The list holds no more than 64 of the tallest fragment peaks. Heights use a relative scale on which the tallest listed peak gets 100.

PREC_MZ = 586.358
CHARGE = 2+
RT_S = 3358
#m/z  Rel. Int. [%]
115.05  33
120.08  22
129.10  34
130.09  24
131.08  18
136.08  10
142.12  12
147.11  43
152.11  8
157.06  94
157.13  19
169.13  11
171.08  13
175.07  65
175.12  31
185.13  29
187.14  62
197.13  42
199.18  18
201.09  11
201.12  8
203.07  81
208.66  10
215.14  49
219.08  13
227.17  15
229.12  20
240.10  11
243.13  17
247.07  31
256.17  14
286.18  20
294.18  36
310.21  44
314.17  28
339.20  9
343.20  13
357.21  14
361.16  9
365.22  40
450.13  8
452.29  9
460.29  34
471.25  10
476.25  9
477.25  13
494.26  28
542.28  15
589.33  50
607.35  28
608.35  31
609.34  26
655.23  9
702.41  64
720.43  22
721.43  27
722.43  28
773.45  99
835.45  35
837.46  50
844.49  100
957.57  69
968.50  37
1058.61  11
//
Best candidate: LTLAALEATLR [almost certain]
Elemental formula: C52H94N14O16
Calculated monoisotopic mass: 1170.6972 Da
Cleavages seen: 8 of 10
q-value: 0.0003
Precursor neutral mass: 1170.701 Da
Identified fragments:
m/z 175.12: y1
m/z 460.29: y4
m/z 589.33: y5
m/z 702.41: y6
m/z 773.45: y7
m/z 844.49: y8
m/z 957.57: y9
m/z 1058.61: y10
m/z 215.14: b2
m/z 197.13: b2-H2O
m/z 310.21: b3-H2O
m/z 452.29: b5-H2O
m/z 187.14: a2
m/z 256.17: int. LAA
m/z 286.18: int. TLA
m/z 357.21: int. TLAA

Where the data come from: The proteins had been digested by trypsin. These are HCD spectra acquired on Q Exactive.